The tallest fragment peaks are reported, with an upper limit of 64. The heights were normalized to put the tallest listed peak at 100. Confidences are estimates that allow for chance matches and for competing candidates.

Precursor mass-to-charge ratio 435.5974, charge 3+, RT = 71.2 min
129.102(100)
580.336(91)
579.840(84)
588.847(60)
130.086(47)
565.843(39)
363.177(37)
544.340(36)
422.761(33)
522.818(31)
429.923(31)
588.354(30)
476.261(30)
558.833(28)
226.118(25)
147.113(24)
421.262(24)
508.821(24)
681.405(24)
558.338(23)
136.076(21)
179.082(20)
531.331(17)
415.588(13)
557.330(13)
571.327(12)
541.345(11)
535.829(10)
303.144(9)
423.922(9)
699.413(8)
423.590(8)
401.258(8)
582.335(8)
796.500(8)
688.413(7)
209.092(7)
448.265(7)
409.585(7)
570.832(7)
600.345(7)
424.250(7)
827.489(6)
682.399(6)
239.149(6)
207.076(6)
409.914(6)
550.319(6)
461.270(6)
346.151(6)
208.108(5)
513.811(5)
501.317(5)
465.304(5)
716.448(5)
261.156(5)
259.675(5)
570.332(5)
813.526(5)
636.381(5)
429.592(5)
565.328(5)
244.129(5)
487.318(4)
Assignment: [Carbamyl]-YRLIVRLSNK 85%
Modifications: carbamylation on the N-terminus; Calculated monoisotopic mass: 1303.7725 Da; Share of listed intensity explained: 56%; Bonds covered: 8 of 9; Source protein: Large ribosomal subunit protein uL18 (LOC113492511, A0A7E5VBX4); Location: 49-58; Species: Trichoplusia ni; Measured neutral mass: 1303.770 Da; Order not shown by the fragments: L7-S8
Fragment matches:
  129.102 y1-H2O
  130.086 y1-NH3
  136.076 Imm-Y
  147.113 y1
  179.082 a1
  207.076 b1
  244.129 y2-NH3
  261.156 y2
  346.151 b2-NH3
  363.177 b2
  422.761 b6^2
  429.592 parent-H2O^3
  429.923 parent-NH3^3
  448.265 a3
  461.270 y4
  476.261 b3
  513.811 b8-H2O^2
  522.818 b8^2
  541.345 y9-NH3^2
  570.832 b9-H2O^2
  579.840 b9^2
  580.336 b9^2 13C
  600.345 y5-NH3
  688.413 b5
  699.413 y6-NH3
  716.448 y6
  827.489 b6-NH3

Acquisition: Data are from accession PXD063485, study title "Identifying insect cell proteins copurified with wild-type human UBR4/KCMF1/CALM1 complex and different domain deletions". The sample was sourced from Trichoplusia ni. Sample conditions: strain: High Five cells; material: purified recombinant human UBR4/KCMF1/CALM1 complex with copurified insect proteins; extract: HisTrap affinity and size-exclusion purification. Digestion of the proteins employed trypsin. Measured on Orbitrap Exploris 480 (HCD).